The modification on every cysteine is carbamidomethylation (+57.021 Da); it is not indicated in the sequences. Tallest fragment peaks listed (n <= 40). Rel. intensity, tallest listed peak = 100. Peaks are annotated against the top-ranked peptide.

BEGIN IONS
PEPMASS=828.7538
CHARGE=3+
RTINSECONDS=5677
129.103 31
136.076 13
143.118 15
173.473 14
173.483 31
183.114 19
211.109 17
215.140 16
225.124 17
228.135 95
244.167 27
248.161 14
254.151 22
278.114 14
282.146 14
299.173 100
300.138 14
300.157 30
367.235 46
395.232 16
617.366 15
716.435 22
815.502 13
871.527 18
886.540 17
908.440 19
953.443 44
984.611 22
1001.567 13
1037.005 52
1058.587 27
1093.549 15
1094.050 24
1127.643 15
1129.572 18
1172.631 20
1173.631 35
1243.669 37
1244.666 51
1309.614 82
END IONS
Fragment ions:
* 129.103 = y1-18
* 136.076 = immonium Y
* 211.109 = b2-17
* 228.135 = b2
* 248.161 = y2
* 278.114 = int. NY
* 282.146 = b3-17
* 299.173 = b3
* 300.138 = int. APM
* 395.232 = b4-17
* 908.440 = y16^2
* 953.443 = y8
* 1037.005 = y19^2
* 1093.549 = y20^2
* 1094.050 = y20^2 iso1
* 1309.614 = y12
Peptide: LNAISAVTNYKPSTAPMNFSETK
Confidence: fairly high, 90%
PTMs: none
Formula: C109H174N28O36S
Calculated monoisotopic mass: 2483.2366 Da
Protein: Glutamine synthetase, type III (glnN, Q72CM5)
Protein positions: 8-30

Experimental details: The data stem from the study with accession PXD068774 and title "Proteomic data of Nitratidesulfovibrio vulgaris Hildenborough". In terms of species, the sample is from Nitratidesulfovibrio vulgaris str. Hildenborough. Recorded for this sample: strain: Hildenborough DSM 644; material: whole cell pellet; treatment: no sulfamethoxazole; dose: 0 µM; medium: hydrogen, acetate, sulfate; time: day 31, late stationary phase; extract: tryptic digest of crude extract. Enzyme: trypsin. Mass spectrometer Orbitrap Fusion, fragmentation HCD.